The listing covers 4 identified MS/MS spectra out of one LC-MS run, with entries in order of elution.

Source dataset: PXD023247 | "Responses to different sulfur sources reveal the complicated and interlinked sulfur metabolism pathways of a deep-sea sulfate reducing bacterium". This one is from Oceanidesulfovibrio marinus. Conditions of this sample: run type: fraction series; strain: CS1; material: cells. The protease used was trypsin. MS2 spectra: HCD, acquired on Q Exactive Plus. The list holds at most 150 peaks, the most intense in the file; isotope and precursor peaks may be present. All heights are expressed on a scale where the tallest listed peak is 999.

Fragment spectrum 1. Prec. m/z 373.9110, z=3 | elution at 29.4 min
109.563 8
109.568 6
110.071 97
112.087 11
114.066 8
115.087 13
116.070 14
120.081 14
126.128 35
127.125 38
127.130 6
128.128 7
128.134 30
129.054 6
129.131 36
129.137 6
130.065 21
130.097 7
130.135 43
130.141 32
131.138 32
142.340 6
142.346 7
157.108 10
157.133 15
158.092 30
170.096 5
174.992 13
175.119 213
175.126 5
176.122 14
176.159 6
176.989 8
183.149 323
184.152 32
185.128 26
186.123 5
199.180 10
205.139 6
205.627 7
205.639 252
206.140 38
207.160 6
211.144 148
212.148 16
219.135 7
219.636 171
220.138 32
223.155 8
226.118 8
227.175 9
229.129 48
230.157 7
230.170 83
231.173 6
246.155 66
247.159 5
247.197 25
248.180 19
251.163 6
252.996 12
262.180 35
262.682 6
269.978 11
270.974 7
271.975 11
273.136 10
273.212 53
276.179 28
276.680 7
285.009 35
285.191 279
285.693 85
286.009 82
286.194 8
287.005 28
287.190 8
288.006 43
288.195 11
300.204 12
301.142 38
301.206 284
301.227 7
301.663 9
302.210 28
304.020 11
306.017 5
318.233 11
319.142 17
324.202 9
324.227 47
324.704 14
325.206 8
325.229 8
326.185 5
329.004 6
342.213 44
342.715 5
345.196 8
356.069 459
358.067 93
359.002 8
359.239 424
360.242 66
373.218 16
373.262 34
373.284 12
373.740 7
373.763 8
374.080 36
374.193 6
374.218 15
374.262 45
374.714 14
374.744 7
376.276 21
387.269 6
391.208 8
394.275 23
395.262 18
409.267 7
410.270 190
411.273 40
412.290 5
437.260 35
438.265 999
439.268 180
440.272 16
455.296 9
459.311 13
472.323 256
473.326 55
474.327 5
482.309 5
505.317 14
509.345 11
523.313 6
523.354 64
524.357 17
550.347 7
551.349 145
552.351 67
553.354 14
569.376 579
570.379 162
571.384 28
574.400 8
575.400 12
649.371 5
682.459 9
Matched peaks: y1+ +R at 175.12 | y2+ +A at 246.16 | y3+ +L at 359.24 | y4+ +I at 472.32 | y5+ +P at 569.38 | y5++ at 285.19 | y6+ +L at 682.46 | b1+ +(+229.16)-A at 301.21 | b2+ +H at 438.27 | b2++ at 219.64 | b3+ +L at 551.35 | b3++ at 276.18 | b4++ +P at 324.70 | y1-H2O+ at 157.11 | y1-NH3+ at 158.09 | y2-NH3+ at 229.13 | y3-NH3+ at 342.21 | y4-NH3+ at 455.30 | a1+ at 273.21 | a3+ at 523.35 | internal LA-CO at 157.13 | internal LP-CO at 183.15 | internal LA at 185.13 | internal IL-CO at 199.18 | internal LP at 211.14 | internal IL at 227.18 | internal LPI at 324.23 | internal PILA at 395.26 | immonium H at 110.07 | immonium R-NH3 at 112.09 | tag ion at 230.17 | reporter at 126.13 | reporter at 127.13 | reporter at 127.13 | reporter at 128.13 | reporter at 128.13 | reporter at 129.13 | reporter at 129.14 | reporter at 130.14 | reporter at 130.14 | reporter at 131.14 | y1+ 13C at 176.12 | internal LP-CO 13C at 184.15 | internal LP 13C at 212.15 | b2++ 13C at 220.14 | tag ion 13C at 231.17 | y2+ 13C at 247.16 | b3++ 13C at 276.68 | y5++ 13C at 285.69 | y5++ 13C2 at 286.19 | b1+ 13C at 302.21 | b4++ 13C at 325.21 | internal LPI 13C at 325.23 | y3+ 13C at 360.24 | b2+ 13C at 439.27 | b2+ 13C2 at 440.27 | y4+ 13C at 473.33 | y4+ 13C2 at 474.33 | a3+ 13C at 524.36 | b3+ 13C at 552.35 | b3+ 13C2 at 553.35 | y5+ 13C at 570.38 | y5+ 13C2 at 571.38
Top hit: (+229.16)-AHLPILAR
Match probability: 0.99
Modified residues: a TMT 6/10/11-plex tag on the N-terminus; Elemental formula: C49[13C]4H91N14[15N]O11; Share of listed intensity explained: 72%; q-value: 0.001

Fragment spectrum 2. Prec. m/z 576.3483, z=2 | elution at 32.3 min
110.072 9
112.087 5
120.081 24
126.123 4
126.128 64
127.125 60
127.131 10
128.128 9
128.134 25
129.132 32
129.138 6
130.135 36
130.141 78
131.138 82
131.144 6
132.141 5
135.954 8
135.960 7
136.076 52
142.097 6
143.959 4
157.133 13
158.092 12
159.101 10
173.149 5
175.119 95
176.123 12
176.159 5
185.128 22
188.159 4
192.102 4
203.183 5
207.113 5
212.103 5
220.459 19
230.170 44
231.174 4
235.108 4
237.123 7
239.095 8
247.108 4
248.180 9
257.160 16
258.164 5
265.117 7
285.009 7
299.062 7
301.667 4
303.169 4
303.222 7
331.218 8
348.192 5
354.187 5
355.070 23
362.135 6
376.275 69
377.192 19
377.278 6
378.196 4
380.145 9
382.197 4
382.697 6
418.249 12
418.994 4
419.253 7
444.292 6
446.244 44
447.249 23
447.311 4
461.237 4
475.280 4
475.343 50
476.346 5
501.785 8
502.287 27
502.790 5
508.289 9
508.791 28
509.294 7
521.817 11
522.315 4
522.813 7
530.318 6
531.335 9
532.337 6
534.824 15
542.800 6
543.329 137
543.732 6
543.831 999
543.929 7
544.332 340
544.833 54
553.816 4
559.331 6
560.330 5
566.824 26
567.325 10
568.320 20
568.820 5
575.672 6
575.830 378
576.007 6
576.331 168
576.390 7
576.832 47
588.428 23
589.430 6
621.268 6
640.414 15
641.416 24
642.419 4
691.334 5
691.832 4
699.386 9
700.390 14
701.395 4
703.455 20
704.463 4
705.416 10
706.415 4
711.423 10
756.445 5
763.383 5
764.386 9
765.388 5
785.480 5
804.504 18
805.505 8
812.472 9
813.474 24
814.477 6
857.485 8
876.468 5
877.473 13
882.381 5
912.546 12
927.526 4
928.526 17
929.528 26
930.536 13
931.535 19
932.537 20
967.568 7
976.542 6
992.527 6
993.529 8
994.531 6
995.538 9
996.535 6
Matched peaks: y1+ +K(+229.16) at 376.28 | y2+ +V at 475.34 | y3+ +L at 588.43 | y4+ +D at 703.46 | y5+ +T at 804.50 | y6+ +Y at 967.57 | b2+ +IA at 185.13 | b3+ +Y at 348.19 | y6-H2O++ at 475.28 | a2+ at 157.13 | immonium Y at 136.08 | tag ion at 230.17 | reporter at 126.12 | reporter at 126.13 | reporter at 127.13 | reporter at 127.13 | reporter at 128.13 | reporter at 128.13 | reporter at 129.13 | reporter at 129.14 | reporter at 130.14 | reporter at 130.14 | reporter at 131.14 | reporter at 131.14 | reporter 13C at 132.14 | tag ion 13C at 231.17 | y1+ 13C at 377.28 | y2+ 13C at 476.35 | y3+ 13C at 589.43 | y4+ 13C at 704.46 | y5+ 13C at 805.51
Top hit: IAYTDLVK(+229.16)
Match probability: 0.90
Modified residues: a TMT 6/10/11-plex tag on K8; Elemental formula: C51[13C]4H91N10[15N]O15; Share of listed intensity explained: 19%; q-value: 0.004

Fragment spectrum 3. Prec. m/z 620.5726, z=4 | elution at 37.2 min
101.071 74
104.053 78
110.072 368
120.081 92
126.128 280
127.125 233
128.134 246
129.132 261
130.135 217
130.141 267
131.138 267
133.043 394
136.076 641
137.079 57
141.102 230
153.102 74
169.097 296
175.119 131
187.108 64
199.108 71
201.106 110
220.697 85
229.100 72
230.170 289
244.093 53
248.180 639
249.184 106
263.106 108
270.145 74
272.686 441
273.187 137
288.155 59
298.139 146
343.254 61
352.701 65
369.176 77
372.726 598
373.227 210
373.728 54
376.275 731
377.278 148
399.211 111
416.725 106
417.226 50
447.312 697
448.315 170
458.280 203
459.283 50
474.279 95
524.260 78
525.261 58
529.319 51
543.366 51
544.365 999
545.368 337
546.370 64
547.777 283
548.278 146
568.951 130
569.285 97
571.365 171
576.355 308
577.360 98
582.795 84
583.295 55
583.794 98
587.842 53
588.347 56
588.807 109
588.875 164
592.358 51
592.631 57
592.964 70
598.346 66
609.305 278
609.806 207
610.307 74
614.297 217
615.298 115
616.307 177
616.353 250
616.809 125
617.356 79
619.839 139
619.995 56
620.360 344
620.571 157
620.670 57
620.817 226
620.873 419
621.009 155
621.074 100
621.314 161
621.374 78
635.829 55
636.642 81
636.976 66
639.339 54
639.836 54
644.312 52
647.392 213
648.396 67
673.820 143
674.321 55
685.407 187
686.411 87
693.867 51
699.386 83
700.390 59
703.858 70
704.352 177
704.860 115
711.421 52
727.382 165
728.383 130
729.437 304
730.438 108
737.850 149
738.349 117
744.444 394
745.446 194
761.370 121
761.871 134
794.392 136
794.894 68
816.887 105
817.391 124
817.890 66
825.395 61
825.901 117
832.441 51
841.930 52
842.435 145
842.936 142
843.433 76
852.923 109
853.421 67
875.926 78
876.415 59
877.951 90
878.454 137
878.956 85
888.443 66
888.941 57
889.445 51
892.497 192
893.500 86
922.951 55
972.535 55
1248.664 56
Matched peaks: y1+ +K(+229.16) at 376.28 | y2+ +A at 447.31 | y3+ +P at 544.37 | y3++ at 272.69 | y4++ +C(+57.02) at 352.70 | y8++ at 547.78 | y9++ +H at 616.31 | y10++ +D at 673.82 | y11++ +Q at 737.85 | y12++ +L at 794.39 | y13++ +Y at 875.93 | b1+ +(+229.16)-L at 343.25 | b2+ +D at 458.28 | b3+ +A at 529.32 | b4+ +S at 616.35 | b5+ +I at 729.44 | b6+ +Y at 892.50 | b9+ +LQD at 1248.66 | b13++ at 852.92 | b14++ +A at 888.44 | b5-H2O+ at 711.42 | parent++++ at 620.57 | internal PA-CO at 141.10 | internal PA at 169.10 | internal QD at 244.09 | immonium Q at 101.07 | immonium H at 110.07 | immonium C(cam) at 133.04 | immonium Y at 136.08 | tag ion at 230.17 | reporter at 126.13 | reporter at 127.13 | reporter at 128.13 | reporter at 129.13 | reporter at 130.14 | reporter at 130.14 | reporter at 131.14 | immonium Y 13C at 137.08 | y3++ 13C at 273.19 | y1+ 13C at 377.28 | y2+ 13C at 448.32 | b2+ 13C at 459.28 | y3+ 13C at 545.37 | y3+ 13C2 at 546.37 | y8++ 13C at 548.28 | y9++ 13C at 616.81 | b4+ 13C at 617.36 | parent++++ 13C at 620.82 | y10++ 13C at 674.32 | b5+ 13C at 730.44 | y11++ 13C at 738.35 | y12++ 13C at 794.89 | b13++ 13C at 853.42 | b14++ 13C at 888.94 | b14++ 13C2 at 889.45 | b6+ 13C at 893.50
Top hit: (+229.16)-LDASIYLQDHPAEAC(+57.02)PAK(+229.16) plus a sodium ion in place of a proton (+21.982 Da), site not determined
Match probability: 0.90

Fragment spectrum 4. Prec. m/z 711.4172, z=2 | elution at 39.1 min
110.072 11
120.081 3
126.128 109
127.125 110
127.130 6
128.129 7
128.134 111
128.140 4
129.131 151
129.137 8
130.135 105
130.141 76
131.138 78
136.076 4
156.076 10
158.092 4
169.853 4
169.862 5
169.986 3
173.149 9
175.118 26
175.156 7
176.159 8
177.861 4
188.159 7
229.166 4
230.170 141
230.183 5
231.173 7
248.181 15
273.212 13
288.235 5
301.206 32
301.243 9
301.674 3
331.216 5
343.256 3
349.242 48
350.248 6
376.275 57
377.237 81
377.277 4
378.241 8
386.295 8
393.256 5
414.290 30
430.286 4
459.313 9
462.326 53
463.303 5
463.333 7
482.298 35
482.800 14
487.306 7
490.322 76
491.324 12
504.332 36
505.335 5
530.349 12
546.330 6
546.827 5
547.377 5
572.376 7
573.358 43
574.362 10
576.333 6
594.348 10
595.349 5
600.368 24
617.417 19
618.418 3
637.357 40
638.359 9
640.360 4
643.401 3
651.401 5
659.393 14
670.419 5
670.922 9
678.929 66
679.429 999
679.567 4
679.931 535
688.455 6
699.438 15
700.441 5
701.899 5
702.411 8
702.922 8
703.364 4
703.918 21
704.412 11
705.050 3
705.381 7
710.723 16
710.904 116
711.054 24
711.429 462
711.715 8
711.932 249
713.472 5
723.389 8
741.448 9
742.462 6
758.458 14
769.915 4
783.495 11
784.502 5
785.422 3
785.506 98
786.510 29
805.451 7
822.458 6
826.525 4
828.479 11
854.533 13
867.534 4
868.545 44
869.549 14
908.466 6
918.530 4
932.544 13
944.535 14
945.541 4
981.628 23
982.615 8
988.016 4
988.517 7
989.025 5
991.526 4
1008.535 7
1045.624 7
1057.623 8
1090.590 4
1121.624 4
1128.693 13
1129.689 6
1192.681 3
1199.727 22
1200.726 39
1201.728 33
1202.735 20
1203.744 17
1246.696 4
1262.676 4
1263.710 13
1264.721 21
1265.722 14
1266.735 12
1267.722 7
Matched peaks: y1+ +K(+229.16) at 376.28 | y3+ +AM(+15.99) at 594.35 | y4+ +E at 723.39 | y5+ +V at 822.46 | y6+ +W at 1008.54 | y7+ +L at 1121.62 | b1+ +(+229.16)-A at 301.21 | b2+ +L at 414.29 | b3+ +W at 600.37 | b4+ +V at 699.44 | b5+ +E at 828.48 | y2-CH4SO+ at 459.31 | y3-CH4SO+ at 530.35 | y3-H2O+ at 576.33 | y4-CH4SO+ at 659.39 | y4-H2O+ at 705.38 | y5-CH4SO+ at 758.46 | y6-CH4SO+ at 944.54 | y7-CH4SO+ at 1057.62 | a1+ at 273.21 | a2+ at 386.30 | a3+ at 572.38 | parent-H2O++ at 702.41 | tag ion at 230.17 | reporter at 126.13 | reporter at 127.13 | reporter at 127.13 | reporter at 128.13 | reporter at 128.13 | reporter at 128.14 | reporter at 129.13 | reporter at 129.14 | reporter at 130.14 | reporter at 130.14 | reporter at 131.14 | tag ion 13C at 231.17 | y1+ 13C at 377.28 | y3+ 13C at 595.35 | b4+ 13C at 700.44 | y6-CH4SO+ 13C at 945.54
Top hit: (+229.16)-ALWVEAM(+15.99)K(+229.16)
Match probability: 0.85
Could also be: something else (confidence 0.15)
Modified residues: a TMT 6/10/11-plex tag on the N-terminus, oxidation on M7 and a TMT 6/10/11-plex tag on K8; Elemental formula: C60[13C]8H110N12[15N]2O16S; Share of listed intensity explained: 25%; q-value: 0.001